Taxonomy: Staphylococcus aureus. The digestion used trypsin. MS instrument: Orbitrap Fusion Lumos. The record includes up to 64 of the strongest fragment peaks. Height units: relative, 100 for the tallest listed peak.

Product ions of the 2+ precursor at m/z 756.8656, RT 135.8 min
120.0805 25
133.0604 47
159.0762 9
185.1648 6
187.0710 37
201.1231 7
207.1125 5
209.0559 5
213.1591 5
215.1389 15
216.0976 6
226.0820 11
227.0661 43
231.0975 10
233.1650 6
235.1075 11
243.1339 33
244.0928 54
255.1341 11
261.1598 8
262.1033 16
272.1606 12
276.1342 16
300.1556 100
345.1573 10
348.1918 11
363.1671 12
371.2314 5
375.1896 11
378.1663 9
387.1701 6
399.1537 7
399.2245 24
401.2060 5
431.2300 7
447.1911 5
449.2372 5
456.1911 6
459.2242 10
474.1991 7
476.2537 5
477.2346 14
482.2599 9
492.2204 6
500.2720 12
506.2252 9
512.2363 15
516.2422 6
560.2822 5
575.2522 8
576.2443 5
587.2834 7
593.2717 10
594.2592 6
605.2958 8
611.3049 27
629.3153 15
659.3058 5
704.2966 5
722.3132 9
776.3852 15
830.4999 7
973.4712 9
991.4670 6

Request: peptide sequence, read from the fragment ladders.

The precursor's neutral mass is 1511.717 Da, given m/z 756.8656 and charge 2+.

For the y series, read from the C-terminus and start from water plus a proton (19.018):
y1 133.0604: +114.0426 = N
y2 262.1033: +129.0429 = E
y3 375.1896: +113.0863 = L/I
Remaining mass between the last y ion and MH+: 1137.53 = unidentified residues

b ions read from the N-terminal end; the starting point is a proton (1.007):
b? 187.0710: +186.0637 = a gap consistent with W, or A + D, or E + G
b? 300.1556: +113.0846 = L/I
b? 399.2245: +99.0689 = V
b? 500.2720: +101.0475 = T
b? 629.3153: +129.0433 = E
b? 776.3852: +147.0699 = F
b? 991.4670: +215.0818 = a gap consistent with N + T, or Q + S

b 991.4670 plus y 375.1896 differs from the neutral mass plus two protons by 147.07 = F

That gives <gap 186.0637>LVTEF<gap 215.0818>FLEN; these steps do not settle the rest. L is written for L/I.

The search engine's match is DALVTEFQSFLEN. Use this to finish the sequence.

Gap 186.0637 -> DA (186.064)
Gap 215.0818 -> QS (215.091)
The peptide's calculated mass is 1511.714 Da.

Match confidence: very high
Peak identities:
- 120.0805: imm. F
- 133.0604: y1
- 159.0762: a2
- 185.1648: int LV-CO
- 187.0710: b2
- 201.1231: int VT
- 207.1125: int SF-CO
- 213.1591: int LV
- 215.1389: int LE-CO
- 216.0976: int QS
- 231.0975: int TE
- 233.1650: int FL-CO
- 235.1075: int SF
- 243.1339: int LE
- 244.0928: y2-H2O
- 261.1598: int FL
- 262.1033: y2
- 272.1606: a3
- 276.1342: int FQ
- 300.1556: b3
- 345.1573: int FQS-H2O
- 348.1918: int SFL
- 363.1671: int FQS
- 371.2314: a4
- 375.1896: y3
- 378.1663: int TEF
- 399.2245: b4
- 476.2537: int QSFL
- 477.2346: int VTEF
- 482.2599: b5-H2O
- 500.2720: b5
- 506.2252: int TEFQ
- 611.3049: b6-H2O
- 629.3153: b6
- 776.3852: b7
- 973.4712: b9-H2O
- 991.4670: b9